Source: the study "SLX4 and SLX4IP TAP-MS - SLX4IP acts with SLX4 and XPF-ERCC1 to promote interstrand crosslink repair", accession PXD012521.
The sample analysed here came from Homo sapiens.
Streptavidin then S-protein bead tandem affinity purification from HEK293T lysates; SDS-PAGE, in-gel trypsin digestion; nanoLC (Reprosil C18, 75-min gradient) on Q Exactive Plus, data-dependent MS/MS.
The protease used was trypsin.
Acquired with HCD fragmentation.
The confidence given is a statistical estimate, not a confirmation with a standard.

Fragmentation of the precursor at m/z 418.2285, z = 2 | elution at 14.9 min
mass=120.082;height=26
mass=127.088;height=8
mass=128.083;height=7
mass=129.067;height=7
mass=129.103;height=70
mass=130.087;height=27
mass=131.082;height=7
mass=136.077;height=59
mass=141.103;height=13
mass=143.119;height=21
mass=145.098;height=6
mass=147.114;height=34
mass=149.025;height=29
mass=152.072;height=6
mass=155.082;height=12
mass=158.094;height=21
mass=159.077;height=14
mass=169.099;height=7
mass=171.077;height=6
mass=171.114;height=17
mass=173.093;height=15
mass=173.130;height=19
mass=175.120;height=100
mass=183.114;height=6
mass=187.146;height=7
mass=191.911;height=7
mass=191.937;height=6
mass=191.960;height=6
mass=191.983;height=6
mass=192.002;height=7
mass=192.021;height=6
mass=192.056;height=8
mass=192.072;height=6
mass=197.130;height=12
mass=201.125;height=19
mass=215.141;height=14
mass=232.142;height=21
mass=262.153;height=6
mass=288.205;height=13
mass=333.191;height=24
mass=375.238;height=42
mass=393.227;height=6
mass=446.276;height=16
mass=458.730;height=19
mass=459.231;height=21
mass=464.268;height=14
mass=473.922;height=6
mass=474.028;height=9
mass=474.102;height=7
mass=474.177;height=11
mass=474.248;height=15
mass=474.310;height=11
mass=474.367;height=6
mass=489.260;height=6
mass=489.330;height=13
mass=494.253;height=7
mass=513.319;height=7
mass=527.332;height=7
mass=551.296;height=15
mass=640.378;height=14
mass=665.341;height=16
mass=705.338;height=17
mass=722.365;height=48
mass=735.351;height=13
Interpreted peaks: {"y(1) +R": 175.12, "y(3) +FA": 393.23, "y(4) +A": 464.27, "y(5) +S": 551.30, "y(6) +N": 665.34, "y(7) +G": 722.37, "b(2) +IG": 171.11, "y(1)-NH3": 158.09, "y(7)-NH3": 705.34, "a(2)": 143.12, "imm(F)": 120.08}
Leading candidate: IGNSAFAR (99%)
Molecular formula: C36H58N12O11; Intensity explained: 29%; Bonds covered: 6 of 7; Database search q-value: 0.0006; Protein: Vam6/Vps39-like protein (VPS39, Q96JC1); Position in protein: 859-866; Species: Homo sapiens